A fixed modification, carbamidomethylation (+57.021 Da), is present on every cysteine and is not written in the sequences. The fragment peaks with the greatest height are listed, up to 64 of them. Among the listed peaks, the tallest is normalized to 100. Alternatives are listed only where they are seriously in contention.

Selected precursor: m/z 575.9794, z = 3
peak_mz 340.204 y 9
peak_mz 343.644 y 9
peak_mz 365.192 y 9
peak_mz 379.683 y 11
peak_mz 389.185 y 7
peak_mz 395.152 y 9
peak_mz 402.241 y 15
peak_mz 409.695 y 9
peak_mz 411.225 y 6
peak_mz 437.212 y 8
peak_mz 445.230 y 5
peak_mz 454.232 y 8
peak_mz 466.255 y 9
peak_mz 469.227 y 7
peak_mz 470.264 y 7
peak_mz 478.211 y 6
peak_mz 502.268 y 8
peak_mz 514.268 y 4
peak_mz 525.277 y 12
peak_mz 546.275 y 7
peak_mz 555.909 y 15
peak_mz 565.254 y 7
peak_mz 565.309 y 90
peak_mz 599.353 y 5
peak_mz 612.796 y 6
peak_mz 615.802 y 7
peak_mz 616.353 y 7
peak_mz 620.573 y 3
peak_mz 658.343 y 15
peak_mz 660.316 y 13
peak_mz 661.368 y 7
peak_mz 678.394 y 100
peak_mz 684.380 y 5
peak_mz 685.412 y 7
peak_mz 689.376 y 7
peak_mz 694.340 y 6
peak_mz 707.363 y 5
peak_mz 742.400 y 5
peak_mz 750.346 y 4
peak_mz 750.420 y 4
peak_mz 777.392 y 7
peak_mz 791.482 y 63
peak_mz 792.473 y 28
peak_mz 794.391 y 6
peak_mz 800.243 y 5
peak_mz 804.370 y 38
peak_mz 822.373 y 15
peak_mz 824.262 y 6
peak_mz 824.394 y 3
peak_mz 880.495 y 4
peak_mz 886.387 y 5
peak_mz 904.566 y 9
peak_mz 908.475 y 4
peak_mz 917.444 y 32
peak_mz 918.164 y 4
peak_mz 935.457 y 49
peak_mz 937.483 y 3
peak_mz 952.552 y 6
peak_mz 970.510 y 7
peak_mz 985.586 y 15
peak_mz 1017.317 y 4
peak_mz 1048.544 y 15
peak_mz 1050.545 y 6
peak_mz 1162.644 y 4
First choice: VHQSPDGTLLIYNLR
Confidence in the match: 90%
Molecular formula: C77H124N22O23
Theoretical neutral mass: 1724.9210 Da
Intensity explained: 54%
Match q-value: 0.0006
From protein: Papilin (PAPLN, O95428)
Protein positions: 1179-1193
Neutral mass: 1724.916 Da
Interpreted peaks: 678.394 -> y5, 565.309 -> y4, 791.482 -> y6, 935.457 -> b9, 804.370 -> b8-H2O, 917.444 -> b9-H2O, 1048.544 -> b10, 822.373 -> b8, 402.241 -> y3, 904.566 -> y7, 365.192 -> b3, 661.368 -> y5-NH3

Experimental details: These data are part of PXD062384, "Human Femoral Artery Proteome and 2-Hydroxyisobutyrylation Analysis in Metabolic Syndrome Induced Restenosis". The sample originates from Homo sapiens. The protein sample was treated with trypsin for digestion. The instrument used was timsTOF Pro. The peak lists were processed by MaxQuant, which moves fragments of known charge to their 1+ m/z.